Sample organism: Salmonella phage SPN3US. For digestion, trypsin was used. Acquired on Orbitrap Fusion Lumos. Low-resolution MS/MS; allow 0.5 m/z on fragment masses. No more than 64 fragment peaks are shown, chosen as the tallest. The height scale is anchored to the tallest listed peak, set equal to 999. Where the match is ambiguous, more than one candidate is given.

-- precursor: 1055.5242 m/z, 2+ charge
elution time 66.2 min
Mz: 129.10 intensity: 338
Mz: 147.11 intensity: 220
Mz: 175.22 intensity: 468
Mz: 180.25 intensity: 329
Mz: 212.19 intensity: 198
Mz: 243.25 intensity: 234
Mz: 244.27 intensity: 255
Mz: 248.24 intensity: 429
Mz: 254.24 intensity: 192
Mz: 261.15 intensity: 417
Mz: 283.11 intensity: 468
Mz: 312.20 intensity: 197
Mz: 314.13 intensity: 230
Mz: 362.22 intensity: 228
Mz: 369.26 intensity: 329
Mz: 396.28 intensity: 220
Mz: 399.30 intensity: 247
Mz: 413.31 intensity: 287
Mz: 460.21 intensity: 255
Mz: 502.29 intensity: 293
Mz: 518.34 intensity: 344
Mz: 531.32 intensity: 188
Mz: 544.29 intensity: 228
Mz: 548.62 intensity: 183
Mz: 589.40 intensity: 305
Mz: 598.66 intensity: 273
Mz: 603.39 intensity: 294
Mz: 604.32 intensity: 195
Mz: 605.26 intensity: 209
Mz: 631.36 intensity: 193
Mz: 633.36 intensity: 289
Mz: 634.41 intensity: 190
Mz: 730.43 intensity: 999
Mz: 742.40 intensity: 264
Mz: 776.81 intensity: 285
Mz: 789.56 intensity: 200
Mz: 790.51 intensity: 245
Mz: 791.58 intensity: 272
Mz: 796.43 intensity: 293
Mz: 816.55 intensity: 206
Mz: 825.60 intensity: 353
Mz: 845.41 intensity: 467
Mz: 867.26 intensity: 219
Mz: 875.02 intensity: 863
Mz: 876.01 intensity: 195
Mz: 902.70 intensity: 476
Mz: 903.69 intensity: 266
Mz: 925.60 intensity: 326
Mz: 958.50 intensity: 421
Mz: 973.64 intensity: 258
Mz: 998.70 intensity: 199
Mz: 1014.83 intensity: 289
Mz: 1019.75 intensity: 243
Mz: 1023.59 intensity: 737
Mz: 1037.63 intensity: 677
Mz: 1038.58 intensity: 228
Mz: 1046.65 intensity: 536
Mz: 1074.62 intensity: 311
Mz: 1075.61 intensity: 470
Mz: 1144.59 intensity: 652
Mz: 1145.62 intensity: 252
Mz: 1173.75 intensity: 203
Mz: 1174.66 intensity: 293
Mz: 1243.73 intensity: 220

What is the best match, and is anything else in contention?
LM(+15.99)TPVDGHVWLDGEQIQR (0.99)

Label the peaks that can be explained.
{"730.43": "y6", "875.02": "y15++", "1144.59": "y9", "1046.65": "parent-H2O++", "175.22": "y1", "845.41": "y7", "958.50": "y8", "261.15": "b2", "925.60": "y16++", "633.36": "b11++", "776.81": "y13++", "1145.62": "y9 M+1", "399.30": "y3-NH3", "243.25": "b2-H2O", "544.29": "y4", "362.22": "b3", "1243.73": "y10"}